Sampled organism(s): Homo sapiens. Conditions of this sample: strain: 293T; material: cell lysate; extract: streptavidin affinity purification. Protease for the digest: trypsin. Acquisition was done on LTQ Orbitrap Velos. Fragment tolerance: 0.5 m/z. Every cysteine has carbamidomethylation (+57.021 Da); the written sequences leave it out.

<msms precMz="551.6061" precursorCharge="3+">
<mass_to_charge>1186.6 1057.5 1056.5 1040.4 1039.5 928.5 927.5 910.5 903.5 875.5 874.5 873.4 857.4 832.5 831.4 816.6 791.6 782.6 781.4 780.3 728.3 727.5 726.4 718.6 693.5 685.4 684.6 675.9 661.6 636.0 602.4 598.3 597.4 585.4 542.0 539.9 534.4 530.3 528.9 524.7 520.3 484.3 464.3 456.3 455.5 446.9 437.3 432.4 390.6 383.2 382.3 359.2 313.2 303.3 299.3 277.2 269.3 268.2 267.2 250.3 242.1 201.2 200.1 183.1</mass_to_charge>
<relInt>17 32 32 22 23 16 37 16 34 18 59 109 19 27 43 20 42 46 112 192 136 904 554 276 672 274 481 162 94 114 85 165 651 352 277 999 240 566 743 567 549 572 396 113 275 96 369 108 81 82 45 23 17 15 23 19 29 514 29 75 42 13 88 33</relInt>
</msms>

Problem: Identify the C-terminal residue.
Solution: K = lysine.

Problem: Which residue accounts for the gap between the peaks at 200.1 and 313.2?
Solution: Observed difference: 113.1. Matching residue: leucine or isoleucine (L/I). Residue mass: 113.1.

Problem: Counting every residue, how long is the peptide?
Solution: 14 residues long.

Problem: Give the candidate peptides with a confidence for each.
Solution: AQLHDTNM(+15.99)ELTDLK(+8.01)
Conf.: 99%

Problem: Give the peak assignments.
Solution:
b2+	200.1
y2-H2O+	250.3
y2+	268.2
y5++	299.3
b3+	313.2
y3+	383.2
b7++	390.6
y7++	437.3
b8-H2O++	455.5
b8++	464.3
y4+	484.3
b9++	528.9
b10++	585.4
y5+	597.4
y5+ 13C	598.3
y10++	602.4
b11++	636.0
b12++	693.5
y6+	726.4
y12++	727.5
b7+	780.3
b7+ 13C	781.4
y13++	791.6
y7+	873.4
y7+ 13C	874.5
b8+	927.5
b8+ 13C	928.5
b9+	1056.5

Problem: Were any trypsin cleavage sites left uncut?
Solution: None present.